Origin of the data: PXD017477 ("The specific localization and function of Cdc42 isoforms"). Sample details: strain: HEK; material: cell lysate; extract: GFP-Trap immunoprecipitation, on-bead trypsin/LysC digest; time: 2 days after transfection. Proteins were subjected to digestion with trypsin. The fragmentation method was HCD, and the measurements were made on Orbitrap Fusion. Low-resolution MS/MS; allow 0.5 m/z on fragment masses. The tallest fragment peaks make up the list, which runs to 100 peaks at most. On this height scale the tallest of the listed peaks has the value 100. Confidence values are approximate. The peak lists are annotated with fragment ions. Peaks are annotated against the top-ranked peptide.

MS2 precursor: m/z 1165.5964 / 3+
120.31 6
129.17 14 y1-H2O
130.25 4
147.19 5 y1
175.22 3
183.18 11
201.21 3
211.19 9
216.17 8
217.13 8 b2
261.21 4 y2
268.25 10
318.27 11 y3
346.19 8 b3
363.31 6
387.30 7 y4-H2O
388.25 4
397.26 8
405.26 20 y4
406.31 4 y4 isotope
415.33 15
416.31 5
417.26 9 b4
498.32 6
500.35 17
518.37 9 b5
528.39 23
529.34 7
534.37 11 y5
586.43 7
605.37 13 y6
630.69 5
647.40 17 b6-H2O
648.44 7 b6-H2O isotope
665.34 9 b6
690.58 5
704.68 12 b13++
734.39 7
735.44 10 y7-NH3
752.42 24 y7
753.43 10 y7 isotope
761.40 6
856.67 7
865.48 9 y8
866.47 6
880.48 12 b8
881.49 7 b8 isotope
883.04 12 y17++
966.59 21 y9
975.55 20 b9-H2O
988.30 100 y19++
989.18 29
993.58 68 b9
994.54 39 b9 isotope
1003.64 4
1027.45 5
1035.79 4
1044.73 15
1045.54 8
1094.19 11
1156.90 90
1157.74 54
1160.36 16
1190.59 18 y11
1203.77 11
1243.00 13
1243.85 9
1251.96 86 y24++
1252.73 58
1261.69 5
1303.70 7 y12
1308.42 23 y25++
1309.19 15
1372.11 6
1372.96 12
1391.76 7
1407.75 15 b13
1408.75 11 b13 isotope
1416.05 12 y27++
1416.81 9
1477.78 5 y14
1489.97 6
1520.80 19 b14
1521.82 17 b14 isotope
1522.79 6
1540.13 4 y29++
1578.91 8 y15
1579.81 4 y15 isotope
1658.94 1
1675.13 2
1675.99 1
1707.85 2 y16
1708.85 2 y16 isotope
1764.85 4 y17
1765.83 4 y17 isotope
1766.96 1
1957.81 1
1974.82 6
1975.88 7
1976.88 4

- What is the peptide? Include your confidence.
  #1 TDEATFSKIPIGFIPLGETSSLSHTLFAESGNK [secure]

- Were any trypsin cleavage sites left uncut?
  Total missed: 1 (after K8).

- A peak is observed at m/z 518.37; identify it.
  mz=518.37; ion=b5; description=the first 5 residues (TDEAT), charge 1+

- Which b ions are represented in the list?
  b2, b3, b4, b5, b6, b8, b9, b13 and b14.

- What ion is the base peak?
  m/z 988.30 is y19++: the last 19 residues (PLGETSSLSHTLFAESGNK), charge 2+.